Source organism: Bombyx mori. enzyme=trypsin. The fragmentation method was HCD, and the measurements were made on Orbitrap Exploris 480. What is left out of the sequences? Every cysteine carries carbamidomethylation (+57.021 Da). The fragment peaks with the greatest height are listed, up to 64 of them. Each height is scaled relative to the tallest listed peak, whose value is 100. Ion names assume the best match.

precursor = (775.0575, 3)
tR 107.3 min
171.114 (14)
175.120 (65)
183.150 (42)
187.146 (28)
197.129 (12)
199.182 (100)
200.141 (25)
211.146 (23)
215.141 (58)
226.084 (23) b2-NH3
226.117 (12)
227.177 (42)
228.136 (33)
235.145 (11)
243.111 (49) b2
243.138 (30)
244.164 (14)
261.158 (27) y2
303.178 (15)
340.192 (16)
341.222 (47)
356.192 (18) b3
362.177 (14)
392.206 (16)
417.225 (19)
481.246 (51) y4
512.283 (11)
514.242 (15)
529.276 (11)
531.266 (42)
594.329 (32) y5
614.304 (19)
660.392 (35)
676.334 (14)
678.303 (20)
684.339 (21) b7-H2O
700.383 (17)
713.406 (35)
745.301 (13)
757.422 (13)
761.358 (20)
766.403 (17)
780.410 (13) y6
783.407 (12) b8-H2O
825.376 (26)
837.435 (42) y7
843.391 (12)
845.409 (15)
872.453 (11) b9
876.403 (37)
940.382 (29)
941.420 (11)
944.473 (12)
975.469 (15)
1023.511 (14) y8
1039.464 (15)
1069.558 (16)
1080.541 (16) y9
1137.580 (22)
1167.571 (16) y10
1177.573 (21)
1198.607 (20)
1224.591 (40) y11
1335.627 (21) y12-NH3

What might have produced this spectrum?
NQLSTASVAVQGSGWGWLGYNK 0.99

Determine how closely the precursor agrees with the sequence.
The calculated m/z equals 775.0537; accordingly, the error equals +4.9 ppm.

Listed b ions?
b2, b3 and b9.